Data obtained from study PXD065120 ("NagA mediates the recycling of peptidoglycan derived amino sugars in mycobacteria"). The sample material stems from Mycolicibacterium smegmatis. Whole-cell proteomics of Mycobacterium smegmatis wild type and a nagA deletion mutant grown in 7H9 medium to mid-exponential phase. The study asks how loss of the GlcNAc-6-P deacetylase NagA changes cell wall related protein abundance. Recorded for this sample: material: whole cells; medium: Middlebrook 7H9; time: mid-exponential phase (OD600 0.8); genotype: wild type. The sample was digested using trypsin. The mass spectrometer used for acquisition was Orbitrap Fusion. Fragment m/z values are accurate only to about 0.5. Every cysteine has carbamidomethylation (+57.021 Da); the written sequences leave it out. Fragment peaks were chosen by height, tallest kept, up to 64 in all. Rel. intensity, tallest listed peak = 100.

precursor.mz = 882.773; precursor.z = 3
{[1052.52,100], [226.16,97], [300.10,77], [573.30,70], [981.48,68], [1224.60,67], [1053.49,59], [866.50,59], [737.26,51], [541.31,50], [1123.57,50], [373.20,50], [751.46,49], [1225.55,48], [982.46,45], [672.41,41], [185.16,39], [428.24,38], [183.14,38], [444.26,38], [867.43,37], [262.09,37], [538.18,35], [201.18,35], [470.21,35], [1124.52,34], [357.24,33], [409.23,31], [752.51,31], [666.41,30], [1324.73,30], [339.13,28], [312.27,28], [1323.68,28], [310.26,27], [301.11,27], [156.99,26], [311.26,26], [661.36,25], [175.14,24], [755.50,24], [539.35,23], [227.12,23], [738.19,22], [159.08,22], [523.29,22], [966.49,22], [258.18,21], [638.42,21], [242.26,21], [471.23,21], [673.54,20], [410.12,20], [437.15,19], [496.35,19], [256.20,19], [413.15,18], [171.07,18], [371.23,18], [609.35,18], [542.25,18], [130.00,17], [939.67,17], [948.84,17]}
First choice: LADLGAPIPQFAEVTAADEAQEFSR (0.99)
Calculated monoisotopic mass: 2645.2973 Da; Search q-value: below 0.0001; Protein: N5-carboxyaminoimidazole ribonucleotide synthase (purK, I7FHE6); Measured neutral mass: 2645.297 Da
Fragment matches: y1-H2O or a2 (156.99) | y1 (175.14) | b2 (185.16) | y2 (262.09) | b3 (300.10) | y3 (409.23) | b4 (413.15) | b5 (470.21) | b6-H2O (523.29) | y4 (538.18) | b6 (541.31) | b6+i (542.25) | b7 (638.42) | y5 (666.41) | y6 (737.26) | y6+i (738.19) | b8 (751.46) | b8+i (752.51) | y7 (866.50) | y7+i (867.43) | y17-H2O(2+) (939.67) | y17(2+) (948.84) | y8 (981.48) | y8+i (982.46) | y9 (1052.52) | y10 (1123.57) | y10+i (1124.52) | y11 (1224.60) | y11+i (1225.55) | y12 or b13 (1323.68)